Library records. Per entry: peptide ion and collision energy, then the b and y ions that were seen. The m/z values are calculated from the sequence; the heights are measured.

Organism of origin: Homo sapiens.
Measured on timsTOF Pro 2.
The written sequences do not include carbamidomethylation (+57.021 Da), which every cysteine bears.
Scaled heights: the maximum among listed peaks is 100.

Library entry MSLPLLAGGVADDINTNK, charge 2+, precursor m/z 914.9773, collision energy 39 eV
[429.217:9] = b4
[476.246:79] = y4
[589.330:58] = y5
[655.385:52] = b6
[704.357:27] = y6
[726.422:63] = b7
[783.443:49] = b8
[819.384:37] = y7
[890.421:46] = y8
[939.533:68] = b10
[989.490:55] = y9
[1046.511:28] = y10
[1103.533:100] = y11
[1174.570:23] = y12
[1240.624:56] = b13
[1497.791:24] = y15

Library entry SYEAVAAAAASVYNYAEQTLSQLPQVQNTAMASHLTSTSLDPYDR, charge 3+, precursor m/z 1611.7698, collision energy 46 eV
[550.251:32] = b5
[550.262:100] = y4
[746.357:73] = y13++
[834.399:42] = b9
[865.405:83] = y7
[905.436:98] = b10
[992.468:61] = b11
[1054.489:15] = y19++
[1216.579:95] = y22++
[1380.667:39] = y25++

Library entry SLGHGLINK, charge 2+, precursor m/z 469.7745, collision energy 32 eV
[258.145:36] = b3
[374.240:64] = y3
[452.225:100] = b5
[487.324:62] = y4
[544.345:94] = y5
[565.309:77] = b6
[678.393:35] = b7
[681.404:75] = y6
[738.426:64] = y7
[792.436:70] = b8

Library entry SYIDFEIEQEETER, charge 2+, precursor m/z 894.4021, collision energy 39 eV
[251.103:82] = b2
[304.162:43] = y2
[364.187:100] = b3
[405.209:86] = y3
[479.214:93] = b4
[534.252:79] = y4
[626.282:52] = b5
[663.294:33] = y5
[755.325:56] = b6
[791.353:95] = y6
[868.409:51] = b7
[920.396:37] = y7
[997.451:26] = b8
[1033.480:57] = y8
[1125.510:50] = b9
[1162.522:76] = y9
[1309.591:46] = y10
[1383.595:46] = b11
[1424.618:9] = y11